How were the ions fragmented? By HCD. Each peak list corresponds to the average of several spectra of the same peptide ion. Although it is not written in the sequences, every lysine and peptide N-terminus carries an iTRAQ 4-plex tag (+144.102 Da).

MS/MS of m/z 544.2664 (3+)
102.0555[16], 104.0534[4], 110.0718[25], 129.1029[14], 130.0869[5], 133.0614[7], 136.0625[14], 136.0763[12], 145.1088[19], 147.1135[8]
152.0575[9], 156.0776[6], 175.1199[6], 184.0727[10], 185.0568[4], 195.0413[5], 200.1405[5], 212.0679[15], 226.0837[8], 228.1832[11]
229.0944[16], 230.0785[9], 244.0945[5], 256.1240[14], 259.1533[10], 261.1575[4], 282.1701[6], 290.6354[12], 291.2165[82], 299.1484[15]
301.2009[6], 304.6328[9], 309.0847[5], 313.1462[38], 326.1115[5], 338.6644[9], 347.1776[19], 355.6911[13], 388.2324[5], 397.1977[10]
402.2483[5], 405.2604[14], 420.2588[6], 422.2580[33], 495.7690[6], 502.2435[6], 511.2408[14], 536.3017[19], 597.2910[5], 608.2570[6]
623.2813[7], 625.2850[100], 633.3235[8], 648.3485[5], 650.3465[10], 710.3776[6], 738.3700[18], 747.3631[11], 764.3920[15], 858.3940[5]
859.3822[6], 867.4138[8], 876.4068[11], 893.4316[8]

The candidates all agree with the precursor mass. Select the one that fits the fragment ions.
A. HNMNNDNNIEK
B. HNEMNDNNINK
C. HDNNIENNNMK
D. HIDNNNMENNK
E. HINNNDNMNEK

Answer: C (HDNNIENNNMK).

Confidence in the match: 99%
Fragment matches: [(291.22, "y1"), (422.26, "y2"), (536.30, "y3"), (650.35, "y4"), (764.39, "y5"), (893.43, "y6"), (282.17, "b1"), (397.20, "b2"), (511.24, "b3"), (256.12, "b3++"), (625.29, "b4"), (313.15, "b4++"), (738.37, "b5"), (867.41, "b6"), (633.32, "y4-NH3"), (747.36, "y5-NH3"), (876.41, "y6-NH3"), (608.26, "b4-NH3"), (304.63, "b4-NH3++"), (597.29, "a4"), (710.38, "a5"), (226.08, "int EN-H2O"), (229.09, "int NN"), (230.08, "int DN"), (244.09, "int EN"), (102.06, "immonium E"), (104.05, "immonium M"), (110.07, "immonium H"), (145.11, "tag ion")]